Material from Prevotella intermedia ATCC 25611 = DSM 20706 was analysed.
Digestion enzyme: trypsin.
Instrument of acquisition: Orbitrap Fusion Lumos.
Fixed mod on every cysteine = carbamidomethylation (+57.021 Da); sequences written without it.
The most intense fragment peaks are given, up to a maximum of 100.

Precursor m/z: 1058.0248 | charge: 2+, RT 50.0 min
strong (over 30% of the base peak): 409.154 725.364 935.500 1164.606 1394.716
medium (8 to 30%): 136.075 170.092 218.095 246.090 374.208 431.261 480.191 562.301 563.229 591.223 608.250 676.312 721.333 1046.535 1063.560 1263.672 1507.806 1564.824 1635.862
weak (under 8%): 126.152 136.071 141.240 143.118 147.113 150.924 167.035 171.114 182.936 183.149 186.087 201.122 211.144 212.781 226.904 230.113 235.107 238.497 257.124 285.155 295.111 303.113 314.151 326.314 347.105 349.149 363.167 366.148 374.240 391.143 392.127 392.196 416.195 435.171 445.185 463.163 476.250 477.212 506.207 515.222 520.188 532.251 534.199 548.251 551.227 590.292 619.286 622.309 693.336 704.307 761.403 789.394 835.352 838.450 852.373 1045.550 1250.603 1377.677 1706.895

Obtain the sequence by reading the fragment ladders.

Precursor m/z 1058.0248, charge 2+, neutral mass 2114.035 Da.

Reading from the C-terminal end, the y series starts at water plus a proton (19.018):
y1 147.113: +128.095 = K
y? 374.240: +227.127 = possibly A + R, or L/I + N, or Q + V
y? 431.261: +57.021 = G
y? 562.301: +131.040 = M
y? 725.364: +163.063 = Y
y? 838.450: +113.086 = L/I
y? 935.500: +97.050 = P
y? 1063.560: +128.060 = Q
y? 1164.606: +101.046 = T
y? 1263.672: +99.066 = V
y? 1394.716: +131.044 = M
y? 1507.806: +113.090 = L/I
y? 1564.824: +57.018 = G
y? 1635.862: +71.038 = A
y? 1706.895: +71.033 = A
Spacing between the final y ion and MH+: 408.15 = a gap that this step does not resolve

b series, read from the N-terminus, starting from a proton (1.007):
b2 246.090: +245.083 = possibly M + N
b3 409.154: +163.064 = Y
b4 480.191: +71.037 = A
b5 551.227: +71.036 = A
b6 608.250: +57.023 = G
b7 721.333: +113.083 = L/I
b8 852.373: +131.040 = M

Partial sequence: [245.083]YAAGLMVTQPLYMG[227.127]K. L is written for L/I.

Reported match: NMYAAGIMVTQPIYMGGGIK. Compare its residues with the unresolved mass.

Gap 245.083 -> NM (245.083)
Gap 227.127 -> GGI (227.127)
The peptide's calculated mass is 2114.036 Da.

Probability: 99%
Identified fragments:
- y9, 935.50
- b3, 409.15
- y7, 725.36
- y13, 1394.72
- y11, 1164.61
- b2, 246.09
- y5, 431.26
- y12, 1263.67
- y6, 562.30
- immonium Y, 136.08
- a2, 218.10
- y15, 1564.82
- b6-NH3, 591.22
- b6, 608.25
- y10-NH3, 1046.54
- b7, 721.33
- b4, 480.19
- y10, 1063.56
- y16, 1635.86
- y14, 1507.81
- int. PIY, 374.21
- int. TQ, 230.11
- y17, 1706.90
- b7-NH3, 704.31
- b3-NH3, 392.13
- y4, 374.24
- int. YA, 235.11
- y13-NH3, 1377.68
- b4-NH3, 463.16
- int. YAAG, 363.17
- b5, 551.23
- int. PIYMGG, 619.29
- int. PI-CO, 183.15
- int. MYA, 366.15
- y8, 838.45
- a7, 693.34
- b8-NH3, 835.35
- int. GGGI, 285.16
- b8, 852.37
- b5-NH3, 534.20
- int. PI, 211.14
- int. MY, 295.11
- b3-H2O, 391.14
- int. MGGG, 303.11
- int. VT, 201.12
- int. GI, 171.11
- int. GI-CO, 143.12
- y1, 147.11